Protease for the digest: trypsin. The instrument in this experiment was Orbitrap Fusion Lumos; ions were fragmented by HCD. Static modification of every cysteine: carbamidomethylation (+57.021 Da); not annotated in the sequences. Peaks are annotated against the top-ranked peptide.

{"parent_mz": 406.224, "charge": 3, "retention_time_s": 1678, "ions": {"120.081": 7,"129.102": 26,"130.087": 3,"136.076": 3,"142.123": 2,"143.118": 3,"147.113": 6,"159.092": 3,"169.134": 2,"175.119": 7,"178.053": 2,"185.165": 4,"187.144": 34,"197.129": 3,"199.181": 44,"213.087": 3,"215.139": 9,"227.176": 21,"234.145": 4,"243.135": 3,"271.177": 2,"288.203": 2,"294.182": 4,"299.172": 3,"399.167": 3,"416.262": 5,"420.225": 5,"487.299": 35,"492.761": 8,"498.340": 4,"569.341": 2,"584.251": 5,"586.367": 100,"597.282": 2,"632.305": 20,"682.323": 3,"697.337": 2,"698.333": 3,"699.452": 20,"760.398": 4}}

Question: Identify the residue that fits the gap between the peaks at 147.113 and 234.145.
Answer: A residue mass of 87.032, that of serine (S), matches the observed gap of 87.032.

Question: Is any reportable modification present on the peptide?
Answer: No reportable modification.

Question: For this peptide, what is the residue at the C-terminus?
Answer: That is lysine (K).

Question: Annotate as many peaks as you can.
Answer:
147.113: y1 +K
234.145: y2 +S
420.225: y3 +W
632.305: y5 +PD
760.398: y6 +K
215.139: b2 +TI
129.102: y1-H2O
130.087: y1-NH3
492.761: y8-H2O²⁺
197.129: b2-H2O
187.144: a2
399.167: int. PDW
159.092: W immonium

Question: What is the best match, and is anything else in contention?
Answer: TIELKPDWSK 99%
Apparently also in the isolation window: LLVAQIR, 2+, precursor 406.77. Ions: y1 175.119, b2 227.176, y2 288.203, y3 416.262, y4 487.299, y5 586.367, y6 699.452